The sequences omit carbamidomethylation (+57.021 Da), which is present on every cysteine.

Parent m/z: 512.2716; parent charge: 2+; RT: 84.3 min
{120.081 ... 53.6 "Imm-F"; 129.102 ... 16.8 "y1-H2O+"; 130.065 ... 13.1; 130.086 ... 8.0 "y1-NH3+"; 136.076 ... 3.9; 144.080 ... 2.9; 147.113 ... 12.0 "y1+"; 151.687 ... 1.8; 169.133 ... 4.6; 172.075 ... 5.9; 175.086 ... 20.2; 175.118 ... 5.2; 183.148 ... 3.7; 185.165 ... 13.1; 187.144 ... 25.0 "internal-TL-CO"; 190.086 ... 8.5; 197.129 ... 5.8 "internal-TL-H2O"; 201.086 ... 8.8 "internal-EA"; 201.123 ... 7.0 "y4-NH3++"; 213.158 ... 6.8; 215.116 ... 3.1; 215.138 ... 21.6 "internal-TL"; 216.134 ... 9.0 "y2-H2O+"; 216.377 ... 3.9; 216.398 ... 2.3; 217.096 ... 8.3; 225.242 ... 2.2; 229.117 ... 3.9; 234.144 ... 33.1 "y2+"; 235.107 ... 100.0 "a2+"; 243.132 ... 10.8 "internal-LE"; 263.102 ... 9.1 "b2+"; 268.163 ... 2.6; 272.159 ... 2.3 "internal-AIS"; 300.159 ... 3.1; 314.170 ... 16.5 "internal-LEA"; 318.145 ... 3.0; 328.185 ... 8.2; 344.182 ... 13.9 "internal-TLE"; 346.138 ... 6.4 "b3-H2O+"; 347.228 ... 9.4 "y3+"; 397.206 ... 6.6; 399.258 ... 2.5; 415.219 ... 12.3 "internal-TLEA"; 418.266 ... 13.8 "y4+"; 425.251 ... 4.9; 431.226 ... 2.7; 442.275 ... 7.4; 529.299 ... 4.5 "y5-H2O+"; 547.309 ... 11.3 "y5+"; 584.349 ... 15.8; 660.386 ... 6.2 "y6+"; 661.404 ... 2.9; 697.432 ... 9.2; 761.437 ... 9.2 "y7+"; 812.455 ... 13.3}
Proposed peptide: DFTLEAISK, 99%
Modifications: none; Intensity explained: 69%; Bond coverage: 7 of 8; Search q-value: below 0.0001; Organism: Proteus mirabilis; Neutral mass: 1022.529 Da; Residues the ladder does not order: D1-F2
Likely interfering peptide: VLDLAAPIGR/2 at m/z 512.81, with y1+ 175.118, b2+ 213.158, b3+ 328.185, y4+ 442.275, y6+ 584.349, y7+ 697.432, y8+ 812.455

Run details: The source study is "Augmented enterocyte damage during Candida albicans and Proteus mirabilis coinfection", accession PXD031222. Organisms in this study: Candida albicans and Proteus mirabilis HI4320. Experimental condition: strain: HI4320; medium: KBM cell culture medium; treatment: none (unconditioned medium); time: 5 h. The enzyme used for digestion was trypsin. Which instrument? Q Exactive HF.